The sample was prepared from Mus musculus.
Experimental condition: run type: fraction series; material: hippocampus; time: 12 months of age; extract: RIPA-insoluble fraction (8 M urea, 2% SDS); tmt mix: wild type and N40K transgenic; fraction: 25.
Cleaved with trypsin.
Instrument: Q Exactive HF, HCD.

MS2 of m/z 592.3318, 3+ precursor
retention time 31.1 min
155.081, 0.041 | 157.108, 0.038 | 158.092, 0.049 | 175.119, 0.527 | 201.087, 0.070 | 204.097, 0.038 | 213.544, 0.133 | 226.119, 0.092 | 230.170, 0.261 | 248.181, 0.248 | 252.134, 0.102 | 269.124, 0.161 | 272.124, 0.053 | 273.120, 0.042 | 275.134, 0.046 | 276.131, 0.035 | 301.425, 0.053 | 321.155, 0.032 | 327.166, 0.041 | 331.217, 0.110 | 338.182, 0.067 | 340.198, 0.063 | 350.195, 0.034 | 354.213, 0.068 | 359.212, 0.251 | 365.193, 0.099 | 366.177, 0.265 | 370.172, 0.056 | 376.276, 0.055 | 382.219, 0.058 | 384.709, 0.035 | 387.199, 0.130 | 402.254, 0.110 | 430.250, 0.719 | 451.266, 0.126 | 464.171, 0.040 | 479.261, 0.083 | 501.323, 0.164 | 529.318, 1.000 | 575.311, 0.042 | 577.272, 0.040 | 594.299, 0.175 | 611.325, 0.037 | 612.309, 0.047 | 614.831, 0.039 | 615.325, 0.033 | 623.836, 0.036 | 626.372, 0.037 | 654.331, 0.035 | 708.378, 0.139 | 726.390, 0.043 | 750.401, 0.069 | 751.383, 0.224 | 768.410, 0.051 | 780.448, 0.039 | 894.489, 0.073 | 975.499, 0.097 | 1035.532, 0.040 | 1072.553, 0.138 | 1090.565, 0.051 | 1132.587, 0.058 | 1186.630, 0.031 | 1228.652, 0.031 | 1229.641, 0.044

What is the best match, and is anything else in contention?
* [+229.1629]-EAVPPGNIPQRPDR 0.99

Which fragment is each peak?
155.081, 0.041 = PG internal | 157.108, 0.038 = y1-H2O | 158.092, 0.049 = y1-NH3 | 175.119, 0.527 = y1 | 201.087, 0.070 = ? | 204.097, 0.038 = ? | 213.544, 0.133 = ? | 226.119, 0.092 = PQ internal | 230.170, 0.261 = intact tag | 248.181, 0.248 = ? | 252.134, 0.102 = PPG internal | 269.124, 0.161 = PGN internal | 272.124, 0.053 = ? | 273.120, 0.042 = y2-NH3 | 275.134, 0.046 = ? | 276.131, 0.035 = ? | 301.425, 0.053 = ? | 321.155, 0.032 = ? | 327.166, 0.041 = ? | 331.217, 0.110 = a1 | 338.182, 0.067 = ? | 340.198, 0.063 = ? | 350.195, 0.034 = ? | 354.213, 0.068 = ? | 359.212, 0.251 = b1 | 365.193, 0.099 = ? | 366.177, 0.265 = PPGN internal | 370.172, 0.056 = y3-NH3 | 376.276, 0.055 = ? | 382.219, 0.058 = PQR internal | 384.709, 0.035 = y6++ | 387.199, 0.130 = y3 | 402.254, 0.110 = a2 | 430.250, 0.719 = b2 | 451.266, 0.126 = ? | 464.171, 0.040 = ? | 479.261, 0.083 = PPGNI internal | 501.323, 0.164 = a3 | 529.318, 1.000 = b3 | 575.311, 0.042 = y10++ | 577.272, 0.040 = ? | 594.299, 0.175 = PQRPD internal | 611.325, 0.037 = ? | 612.309, 0.047 = ? | 614.831, 0.039 = y11-H2O++ | 615.325, 0.033 = y11-NH3++ | 623.836, 0.036 = y11++ | 626.372, 0.037 = b4 | 654.331, 0.035 = y5-NH3 | 708.378, 0.139 = ? | 726.390, 0.043 = ? | 750.401, 0.069 = y6-H2O | 751.383, 0.224 = y6-NH3 | 768.410, 0.051 = y6 | 780.448, 0.039 = b6 | 894.489, 0.073 = b7 | 975.499, 0.097 = ? | 1035.532, 0.040 = y9-NH3 | 1072.553, 0.138 = ? | 1090.565, 0.051 = ? | 1132.587, 0.058 = y10-NH3 | 1186.630, 0.031 = ? | 1228.652, 0.031 = y11-H2O | 1229.641, 0.044 = y11-NH3

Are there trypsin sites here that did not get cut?
Missed sites: 0.

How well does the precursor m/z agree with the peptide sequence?
+2.6 ppm, based on a calculated m/z of 592.3302.

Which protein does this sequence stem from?
Leucine-rich repeat-containing protein 7 (Lrrc7, Q80TE7), residues 744 to 757.